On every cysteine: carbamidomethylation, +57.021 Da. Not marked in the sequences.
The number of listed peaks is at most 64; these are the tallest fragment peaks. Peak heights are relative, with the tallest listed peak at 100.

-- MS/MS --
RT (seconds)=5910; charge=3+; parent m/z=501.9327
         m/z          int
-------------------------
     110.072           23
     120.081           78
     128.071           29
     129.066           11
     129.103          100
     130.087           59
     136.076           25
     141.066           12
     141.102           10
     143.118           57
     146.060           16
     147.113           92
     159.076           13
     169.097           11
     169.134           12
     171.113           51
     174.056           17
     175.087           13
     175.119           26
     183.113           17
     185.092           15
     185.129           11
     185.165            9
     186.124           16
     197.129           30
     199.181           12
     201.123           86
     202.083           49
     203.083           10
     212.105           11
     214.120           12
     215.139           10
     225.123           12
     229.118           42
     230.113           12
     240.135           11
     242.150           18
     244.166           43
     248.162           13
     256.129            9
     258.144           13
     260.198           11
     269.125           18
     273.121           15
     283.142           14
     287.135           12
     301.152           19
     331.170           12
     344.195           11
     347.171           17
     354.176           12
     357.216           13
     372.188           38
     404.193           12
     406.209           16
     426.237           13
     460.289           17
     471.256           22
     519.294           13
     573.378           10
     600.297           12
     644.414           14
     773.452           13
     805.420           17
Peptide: VASNVEVGTQLGW[Oxidation]K (likely, 75%)
Measured neutral mass: 1502.776 Da
Peak assignments:
| m/z | ion |
|---|---|
| 129.10 | y1-H2O |
| 130.09 | y1-NH3 |
| 143.12 | a2 |
| 147.11 | y1 |
| 171.11 | b2 |
| 240.14 | b3-H2O |
| 258.14 | b3 |
| 269.13 | internal GTQ-H2O |
| 273.12 | internal ASN |
| 283.14 | internal SNV-H2O |
| 287.14 | internal GTQ |
| 301.15 | internal SNV |
| 344.20 | a4 |
| 354.18 | b4-H2O |
| 372.19 | b4 |
| 406.21 | y3 |
| 471.26 | b5 |
| 519.29 | y4 |
| 600.30 | b6 |
| 805.42 | y7 |

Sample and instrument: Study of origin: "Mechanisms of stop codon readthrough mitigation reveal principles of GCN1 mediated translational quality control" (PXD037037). Species in the dataset: Caenorhabditis elegans and Homo sapiens. Proteins were cut into peptides with trypsin. Mass spectrometer Q Exactive HF, fragmentation HCD.